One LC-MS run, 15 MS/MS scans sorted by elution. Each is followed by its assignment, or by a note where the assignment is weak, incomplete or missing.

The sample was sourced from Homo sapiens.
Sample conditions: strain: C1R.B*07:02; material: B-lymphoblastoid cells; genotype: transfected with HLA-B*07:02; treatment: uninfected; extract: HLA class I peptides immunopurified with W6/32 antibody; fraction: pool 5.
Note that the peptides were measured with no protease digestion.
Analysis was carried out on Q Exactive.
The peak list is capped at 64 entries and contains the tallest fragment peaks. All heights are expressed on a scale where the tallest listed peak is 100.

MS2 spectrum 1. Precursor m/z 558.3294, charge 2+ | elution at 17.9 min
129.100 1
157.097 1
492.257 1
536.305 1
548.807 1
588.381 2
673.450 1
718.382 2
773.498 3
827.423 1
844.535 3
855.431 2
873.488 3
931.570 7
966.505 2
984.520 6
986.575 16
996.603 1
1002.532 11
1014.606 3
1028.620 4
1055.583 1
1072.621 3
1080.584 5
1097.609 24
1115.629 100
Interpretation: SPSAGKAKIRT
ID confidence: 0.90
Could also be: none close
Explained peaks:
mz,ion
157.097,a2
588.381,y5
773.498,y7
844.535,y8
931.570,y9
996.603,b10
1028.620,y10

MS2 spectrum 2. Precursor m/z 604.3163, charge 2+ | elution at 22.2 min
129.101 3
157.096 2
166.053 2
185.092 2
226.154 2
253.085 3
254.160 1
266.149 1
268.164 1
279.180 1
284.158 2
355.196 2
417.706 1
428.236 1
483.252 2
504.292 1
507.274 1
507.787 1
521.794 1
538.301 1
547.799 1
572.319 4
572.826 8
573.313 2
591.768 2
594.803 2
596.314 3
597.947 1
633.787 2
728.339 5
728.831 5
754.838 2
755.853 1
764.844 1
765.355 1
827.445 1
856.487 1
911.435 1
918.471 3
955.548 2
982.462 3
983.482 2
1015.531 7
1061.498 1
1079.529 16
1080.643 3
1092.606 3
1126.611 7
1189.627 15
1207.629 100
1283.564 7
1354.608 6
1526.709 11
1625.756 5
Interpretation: KPAANRAFVSM[Oxidation]
ID confidence: 0.90
Could also be: none close
Explained peaks:
mz,ion
166.053,y1
226.154,b2
253.085,y2
279.180,b3-H2O
521.794,b10 2+
572.319,precursor-CH4SO 2+
856.487,b8
911.435,y8
955.548,b9
982.462,y9
1015.531,y10-CH4SO
1079.529,y10
1207.629,precursor

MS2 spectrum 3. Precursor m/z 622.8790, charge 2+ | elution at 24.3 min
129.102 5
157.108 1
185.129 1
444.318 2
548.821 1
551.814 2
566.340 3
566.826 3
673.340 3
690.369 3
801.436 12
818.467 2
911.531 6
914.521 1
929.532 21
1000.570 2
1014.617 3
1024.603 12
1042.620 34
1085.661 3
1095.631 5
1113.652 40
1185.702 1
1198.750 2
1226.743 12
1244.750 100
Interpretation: RPYAAGGKKLAL
ID confidence: 0.90
Could also be: none close
Explained peaks:
mz,ion
185.129,y2-H2O
444.318,y4
548.821,b11-NH3 2+
673.340,b7
801.436,b8
929.532,b9
1014.617,a10
1024.603,b10-H2O
1042.620,b10
1085.661,a11
1113.652,b11
1244.750,precursor

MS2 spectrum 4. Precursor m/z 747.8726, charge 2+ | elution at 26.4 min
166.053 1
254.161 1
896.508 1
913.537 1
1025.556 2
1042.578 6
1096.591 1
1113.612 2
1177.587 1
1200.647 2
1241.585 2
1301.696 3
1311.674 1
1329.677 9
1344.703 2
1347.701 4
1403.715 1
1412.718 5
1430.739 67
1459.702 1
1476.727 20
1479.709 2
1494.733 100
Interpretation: RPRAVYAVEASEM[Oxidation]
ID confidence: 0.90
Could also be: none close
Explained peaks:
mz,ion
166.053,y1
254.161,b2
896.508,b8-NH3
913.537,b8
1025.556,b9-NH3
1042.578,b9
1096.591,b10-NH3
1113.612,b10
1177.587,y11-CH4SO
1200.647,b11
1241.585,y11
1311.674,b12-H2O
1494.733,precursor

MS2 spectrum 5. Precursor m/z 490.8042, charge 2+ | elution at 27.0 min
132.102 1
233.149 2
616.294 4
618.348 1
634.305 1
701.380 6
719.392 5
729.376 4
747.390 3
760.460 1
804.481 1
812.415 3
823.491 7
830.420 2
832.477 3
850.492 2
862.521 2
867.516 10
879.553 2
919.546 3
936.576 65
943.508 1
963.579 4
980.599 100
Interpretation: TPRRPAGLL
ID confidence: 0.90
Could also be: none close
Explained peaks:
mz,ion
132.102,y1
719.392,b7-NH3
832.477,b8-NH3
862.521,y8-NH3
879.553,y8
980.599,precursor

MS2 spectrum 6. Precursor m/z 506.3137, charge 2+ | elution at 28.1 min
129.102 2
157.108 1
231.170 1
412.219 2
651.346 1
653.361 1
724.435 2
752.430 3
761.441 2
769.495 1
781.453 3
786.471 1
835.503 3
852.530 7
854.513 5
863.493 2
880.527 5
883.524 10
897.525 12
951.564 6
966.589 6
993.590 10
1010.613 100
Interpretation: KPGEKLQVL
ID confidence: 0.90
Could also be: none close
Explained peaks:
mz,ion
231.170,y2
412.219,b4
781.453,b7
786.471,y7
852.530,a8
863.493,b8-NH3
880.527,b8
883.524,y8

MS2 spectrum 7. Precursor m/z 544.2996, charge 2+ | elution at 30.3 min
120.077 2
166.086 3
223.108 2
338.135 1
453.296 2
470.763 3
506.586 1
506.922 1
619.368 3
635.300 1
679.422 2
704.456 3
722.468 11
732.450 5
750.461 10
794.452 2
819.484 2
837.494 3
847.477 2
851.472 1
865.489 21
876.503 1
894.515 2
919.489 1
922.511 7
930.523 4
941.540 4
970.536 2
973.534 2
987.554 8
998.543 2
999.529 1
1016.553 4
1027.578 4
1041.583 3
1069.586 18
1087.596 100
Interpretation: APRKPSIDGF
ID confidence: 0.99
Could also be: none close
Explained peaks:
mz,ion
166.086,y1
223.108,y2
338.135,y3
453.296,b4
619.368,b6-H2O
635.300,y6
679.422,int. PRKPSI
722.468,a7
732.450,b7-H2O
750.461,b7
837.494,a8
847.477,b8-H2O
865.489,b8
894.515,a9
922.511,b9
998.543,y9-H2O
999.529,y9-NH3
1016.553,y9
1087.596,precursor

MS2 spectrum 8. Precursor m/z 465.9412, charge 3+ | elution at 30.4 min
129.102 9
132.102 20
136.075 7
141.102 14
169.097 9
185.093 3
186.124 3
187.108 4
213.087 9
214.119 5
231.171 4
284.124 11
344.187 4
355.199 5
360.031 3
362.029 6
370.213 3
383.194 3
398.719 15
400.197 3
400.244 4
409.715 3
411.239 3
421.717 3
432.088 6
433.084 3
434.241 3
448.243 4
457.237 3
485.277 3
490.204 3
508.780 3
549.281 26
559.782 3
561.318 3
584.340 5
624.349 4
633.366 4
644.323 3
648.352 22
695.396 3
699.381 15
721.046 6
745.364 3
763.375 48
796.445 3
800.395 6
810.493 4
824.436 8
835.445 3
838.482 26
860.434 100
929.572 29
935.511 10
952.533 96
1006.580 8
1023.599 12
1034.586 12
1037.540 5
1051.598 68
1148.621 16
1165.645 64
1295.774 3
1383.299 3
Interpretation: KPRAGQTVNVNVI
ID confidence: 0.99
Could also be: none close
Explained peaks:
mz,ion
132.102,y1
186.124,int. VN-CO
214.119,int. VN
231.171,y2
370.213,b7 2+
411.239,b8-NH3 2+
624.349,b12-NH3 2+
810.493,a8
838.482,b8
935.511,b9-NH3
952.533,b9
1023.599,a10
1051.598,b10
1148.621,b11-NH3
1165.645,b11

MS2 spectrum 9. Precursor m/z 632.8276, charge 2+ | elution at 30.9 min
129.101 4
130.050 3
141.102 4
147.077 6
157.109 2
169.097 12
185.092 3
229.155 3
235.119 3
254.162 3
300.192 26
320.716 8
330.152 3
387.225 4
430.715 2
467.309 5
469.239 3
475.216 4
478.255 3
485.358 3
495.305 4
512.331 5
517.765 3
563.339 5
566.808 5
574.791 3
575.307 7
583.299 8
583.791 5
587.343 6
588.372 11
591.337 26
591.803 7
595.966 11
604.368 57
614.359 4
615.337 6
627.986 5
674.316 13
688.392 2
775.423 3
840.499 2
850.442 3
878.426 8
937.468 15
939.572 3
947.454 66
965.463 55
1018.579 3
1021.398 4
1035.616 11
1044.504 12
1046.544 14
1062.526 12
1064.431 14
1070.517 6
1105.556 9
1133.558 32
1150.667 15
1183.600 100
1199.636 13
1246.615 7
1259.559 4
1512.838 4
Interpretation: SPRHLPSCSPAL
ID confidence: 0.99
Could also be: none close
Explained peaks:
mz,ion
185.092,b2
300.192,y3
387.225,y4
430.715,b8-H2O 2+
478.255,b4
563.339,a5
591.337,b5
674.316,y7
688.392,b6
775.423,b7
850.442,a8
878.426,b8
937.468,a9
947.454,b9-H2O
965.463,b9
1044.504,b10-H2O
1062.526,b10
1105.556,a11
1133.558,b11

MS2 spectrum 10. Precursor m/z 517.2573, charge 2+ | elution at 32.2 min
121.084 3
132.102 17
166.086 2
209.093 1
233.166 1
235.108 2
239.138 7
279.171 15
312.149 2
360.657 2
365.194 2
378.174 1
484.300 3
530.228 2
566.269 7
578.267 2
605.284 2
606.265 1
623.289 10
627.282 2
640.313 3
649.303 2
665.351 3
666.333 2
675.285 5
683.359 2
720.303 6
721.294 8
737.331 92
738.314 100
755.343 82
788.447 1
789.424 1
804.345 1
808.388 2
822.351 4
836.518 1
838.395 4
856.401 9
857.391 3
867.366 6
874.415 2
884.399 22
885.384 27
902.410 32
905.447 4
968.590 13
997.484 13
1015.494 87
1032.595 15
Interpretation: QPRSNGDFL
ID confidence: 0.99
Could also be: none close
Explained peaks:
mz,ion
132.102,y1
209.093,b2-NH3
279.171,y2
312.149,b6-NH3 2+
365.194,b3-NH3
378.174,b7 2+
566.269,b5-NH3
623.289,b6-NH3
627.282,int. PRSNGD
640.313,b6
737.331,b7-H2O
738.314,b7-NH3
755.343,b7
808.388,y7
874.415,a8
884.399,b8-H2O
885.384,b8-NH3
902.410,b8
905.447,y8

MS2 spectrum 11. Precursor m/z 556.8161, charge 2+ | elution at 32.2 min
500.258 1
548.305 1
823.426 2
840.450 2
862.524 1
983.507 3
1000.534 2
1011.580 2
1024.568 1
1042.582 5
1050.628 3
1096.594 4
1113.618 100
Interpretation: IPRLPERMT
ID confidence: 0.60
Could also be: none close
Explained peaks:
mz,ion
548.305,precursor-NH3 2+
862.524,b7

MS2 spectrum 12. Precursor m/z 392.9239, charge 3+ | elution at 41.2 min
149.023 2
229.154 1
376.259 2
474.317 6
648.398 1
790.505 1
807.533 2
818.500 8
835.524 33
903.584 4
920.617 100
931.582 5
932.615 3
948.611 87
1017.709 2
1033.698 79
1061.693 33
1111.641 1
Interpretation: LPRRAALGLLP
ID confidence: 0.90
Could also be: none close
Explained peaks:
mz,ion
229.154,y2
648.398,b6-NH3
807.533,a8
818.500,b8-NH3
835.524,b8
920.617,a9
931.582,b9-NH3
948.611,b9
1033.698,a10
1061.693,b10

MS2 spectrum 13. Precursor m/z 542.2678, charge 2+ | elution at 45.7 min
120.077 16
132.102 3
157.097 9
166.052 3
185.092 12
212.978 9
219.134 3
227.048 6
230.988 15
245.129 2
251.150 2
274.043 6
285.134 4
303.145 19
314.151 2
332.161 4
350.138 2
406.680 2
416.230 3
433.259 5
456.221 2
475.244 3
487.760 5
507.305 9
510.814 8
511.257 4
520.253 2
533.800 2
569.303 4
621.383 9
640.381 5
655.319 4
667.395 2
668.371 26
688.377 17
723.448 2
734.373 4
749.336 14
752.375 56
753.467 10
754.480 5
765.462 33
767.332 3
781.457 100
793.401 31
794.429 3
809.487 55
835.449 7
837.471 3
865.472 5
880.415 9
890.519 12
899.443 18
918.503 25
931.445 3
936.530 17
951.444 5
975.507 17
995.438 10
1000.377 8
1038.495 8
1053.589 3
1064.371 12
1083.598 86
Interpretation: SPFPSRVFM[Oxidation]
ID confidence: 0.90
Could also be: none close
Explained peaks:
mz,ion
157.097,a2
166.052,y1
185.092,b2
314.151,b3-H2O
332.161,b3
655.319,y5
688.377,y6-CH4SO
752.375,y6
835.449,y7-CH4SO
899.443,y7
Likely co-fragmented peptide: SPRDLVLHF (2+, m/z 542.30): y2 303.145, y3 416.230, b4 456.221, b5 569.303, b6 668.371, b7 781.457

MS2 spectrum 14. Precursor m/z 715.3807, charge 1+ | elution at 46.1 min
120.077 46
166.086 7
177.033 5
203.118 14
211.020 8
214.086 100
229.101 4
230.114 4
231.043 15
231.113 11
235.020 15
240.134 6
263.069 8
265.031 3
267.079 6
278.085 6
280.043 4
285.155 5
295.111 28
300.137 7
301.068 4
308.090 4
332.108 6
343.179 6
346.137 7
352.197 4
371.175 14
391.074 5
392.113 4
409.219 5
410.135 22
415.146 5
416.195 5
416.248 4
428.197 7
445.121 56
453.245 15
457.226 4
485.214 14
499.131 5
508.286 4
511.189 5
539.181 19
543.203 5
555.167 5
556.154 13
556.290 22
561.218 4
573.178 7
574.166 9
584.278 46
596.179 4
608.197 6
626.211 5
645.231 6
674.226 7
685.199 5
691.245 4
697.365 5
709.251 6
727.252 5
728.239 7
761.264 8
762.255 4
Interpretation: MPAAGGVL
ID confidence: 0.80
Could also be: PAMQGVI - 0.10
More than one sequence is compatible with the scan.
Explained peaks, assuming the first:
mz,ion
229.101,b2
300.137,b3
343.179,a4
371.175,b4
416.248,y5
428.197,b5
485.214,b6
556.290,a7
584.278,b7
697.365,precursor-H2O

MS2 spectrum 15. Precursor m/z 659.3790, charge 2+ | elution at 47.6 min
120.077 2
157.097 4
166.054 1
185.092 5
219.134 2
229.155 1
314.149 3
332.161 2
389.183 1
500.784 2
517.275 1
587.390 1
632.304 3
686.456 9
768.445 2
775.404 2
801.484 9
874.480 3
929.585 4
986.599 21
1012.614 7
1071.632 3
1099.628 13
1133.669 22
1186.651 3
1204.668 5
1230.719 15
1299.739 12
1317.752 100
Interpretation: SPFGKDVRLVSL
ID confidence: 0.99
Could also be: none close
Explained peaks:
mz,ion
157.097,a2
185.092,b2
219.134,y2
314.149,b3-H2O
332.161,b3
389.183,b4
500.784,b9 2+
517.275,b5
587.390,y5
632.304,b6
686.456,y6
801.484,y7
929.585,y8
986.599,y9
1071.632,a10
1099.628,b10
1133.669,y10
1186.651,b11
1230.719,y11
1317.752,precursor